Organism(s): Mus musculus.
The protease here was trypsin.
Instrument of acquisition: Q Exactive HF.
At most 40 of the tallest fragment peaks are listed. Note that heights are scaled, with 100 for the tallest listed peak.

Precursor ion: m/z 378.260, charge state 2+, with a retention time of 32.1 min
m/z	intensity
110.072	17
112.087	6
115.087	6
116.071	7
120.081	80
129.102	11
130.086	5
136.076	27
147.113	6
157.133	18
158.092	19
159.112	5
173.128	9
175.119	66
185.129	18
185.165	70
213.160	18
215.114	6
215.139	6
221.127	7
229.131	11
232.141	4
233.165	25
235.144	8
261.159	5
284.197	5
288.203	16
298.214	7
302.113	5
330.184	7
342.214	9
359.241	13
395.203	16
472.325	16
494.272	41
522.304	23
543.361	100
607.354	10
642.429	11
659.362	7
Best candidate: LVAIIAR
Match confidence: near certain
Lower-ranked matches: none in contention
Calculated monoisotopic mass: 754.5065 Da
Neutral mass: 754.505 Da
Cleavage: one end was not made by the enzyme
Peak annotations:
110.072	17	?
112.087	6	R-NH3 immonium
115.087	6	?
116.071	7	?
120.081	80	?
129.102	11	?
130.086	5	?
136.076	27	?
147.113	6	?
157.133	18	internal AI-CO
158.092	19	y1-NH3
159.112	5	?
173.128	9	?
175.119	66	y1
185.129	18	internal AI
185.165	70	a2
213.160	18	b2
215.114	6	?
215.139	6	?
221.127	7	?
229.131	11	y2-NH3
232.141	4	?
233.165	25	?
235.144	8	?
261.159	5	?
284.197	5	b3
288.203	16	?
298.214	7	internal AII
302.113	5	?
330.184	7	?
342.214	9	y3-NH3
359.241	13	y3
395.203	16	?
472.325	16	y4
494.272	41	?
522.304	23	?
543.361	100	y5
607.354	10	?
642.429	11	y6
659.362	7	?